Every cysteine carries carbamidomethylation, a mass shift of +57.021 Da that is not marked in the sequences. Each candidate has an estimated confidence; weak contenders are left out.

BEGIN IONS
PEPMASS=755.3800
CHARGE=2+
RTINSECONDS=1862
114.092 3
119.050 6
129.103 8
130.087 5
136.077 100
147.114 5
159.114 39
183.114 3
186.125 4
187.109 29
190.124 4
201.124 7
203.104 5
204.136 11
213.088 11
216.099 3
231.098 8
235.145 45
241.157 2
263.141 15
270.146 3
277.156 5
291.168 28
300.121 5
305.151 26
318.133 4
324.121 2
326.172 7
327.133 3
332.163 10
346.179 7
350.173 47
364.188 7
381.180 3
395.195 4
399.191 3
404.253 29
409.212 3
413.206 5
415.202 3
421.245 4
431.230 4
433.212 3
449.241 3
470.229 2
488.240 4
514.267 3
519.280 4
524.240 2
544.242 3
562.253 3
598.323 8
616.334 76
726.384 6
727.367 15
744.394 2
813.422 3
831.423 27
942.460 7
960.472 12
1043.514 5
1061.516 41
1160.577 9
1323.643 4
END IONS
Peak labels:
| m/z | ion |
|---|---|
| 147.114 | y1 +K |
| 204.136 | y2 +G |
| 291.168 | y3 +S |
| 404.253 | y4 +L |
| 519.280 | y5 +D |
| 616.334 | y6 +P |
| 744.394 | y7 +Q |
| 831.423 | y8 +S |
| 960.472 | y9 +E |
| 1061.516 | y10 +T |
| 1160.577 | y11 +V |
| 1323.643 | y12 +Y |
| 187.109 | b2 +SV |
| 350.173 | b3 +Y |
| 449.241 | b4 +V |
| 129.103 | y1-H2O |
| 130.087 | y1-NH3 |
| 186.125 | y2-H2O |
| 598.323 | y6-H2O |
| 726.384 | y7-H2O |
| 727.367 | y7-NH3 |
| 364.188 | y7-NH3^2 |
| 813.422 | y8-H2O |
| 942.460 | y9-H2O |
| 1043.514 | y10-H2O |
| 332.163 | b3-H2O |
| 431.230 | b4-H2O |
| 159.114 | a2 |
| 421.245 | a4 |
| 183.114 | int. VT-H2O |
| 201.124 | int. VT |
| 203.104 | int. TE-CO |
| 213.088 | int. PD |
| 216.099 | int. SQ |
| 231.098 | int. TE |
| 235.145 | int. VY-CO |
| 263.141 | int. VY |
| 300.121 | int. TES-H2O |
| 318.133 | int. TES |
| 326.172 | int. PDL |
| 413.206 | int. PDLS |
| 470.229 | int. PDLSG |
| 136.077 | immonium Y |
Top hit: SVYVTESQPDLSGK
Confidence: 99%
Modifications: none
Formula: C65H104N16O25
Matched intensity: 88%
Cleavages seen: 12 of 13
From protein: Translation initiation factor eIF2B subunit alpha (EIF2B1, Q14232)
Observed mass: 1508.745 Da

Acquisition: Organism: Homo sapiens. The spectra were recorded with HCD fragmentation.